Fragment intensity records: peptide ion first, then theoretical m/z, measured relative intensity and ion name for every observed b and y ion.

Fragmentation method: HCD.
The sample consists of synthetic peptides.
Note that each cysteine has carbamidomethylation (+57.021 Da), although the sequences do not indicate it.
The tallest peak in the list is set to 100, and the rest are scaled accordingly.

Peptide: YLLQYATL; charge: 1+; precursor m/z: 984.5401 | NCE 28
233.150 18 y2
277.155 100 b2
390.239 43 b3
467.250 9 y4
518.297 58 b4
595.309 11 y5
681.361 35 b5
752.398 20 b6
853.445 16 b7

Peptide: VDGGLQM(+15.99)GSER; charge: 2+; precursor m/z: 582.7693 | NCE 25
175.119 17 y1
215.103 40 b2
272.124 11 b3
304.162 3 y2
329.146 11 b4
362.158 17 y6²⁺
391.194 6 y3
418.700 17 y7²⁺
442.230 20 b5
448.215 49 y4
475.722 100 y9²⁺
533.235 51 y10²⁺
570.288 11 b6
595.250 74 y5
717.324 6 b7
723.309 97 y6
836.393 23 y7
893.415 14 y8
950.436 57 y9
1065.463 40 y10

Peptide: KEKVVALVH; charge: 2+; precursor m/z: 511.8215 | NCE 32
156.077 100 y1
255.145 16 y2
258.145 6 b2
368.229 4 y3
383.253 9 y7²⁺
386.240 6 b3
439.266 10 y4
485.308 7 b4
538.335 12 y5
584.377 5 b5
637.403 10 y6
655.414 5 b6
765.498 11 y7
768.498 14 b7
867.566 20 b8
894.541 8 y8

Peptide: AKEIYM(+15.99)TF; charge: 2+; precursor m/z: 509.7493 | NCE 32
166.086 100 y1
200.139 32 b2
267.134 60 y2
329.182 24 b3
376.686 6 b6²⁺
414.169 8 y3
442.266 27 b4
577.233 3 y4
605.329 28 b5
752.365 17 b6
853.412 11 b7

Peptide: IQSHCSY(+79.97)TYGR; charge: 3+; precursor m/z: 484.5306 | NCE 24
232.140 4 y2
242.150 11 b2
313.639 1 b5²⁺
357.155 1 b6²⁺
395.204 6 y3
413.660 1 y6²⁺
466.241 2 b4
478.670 3 b7²⁺
493.676 6 y7²⁺
496.251 11 y4
562.205 13 y8²⁺
605.721 100 y9²⁺
639.236 2 b10²⁺
669.750 32 y10²⁺
739.281 5 y5
826.313 6 y6
986.344 9 y7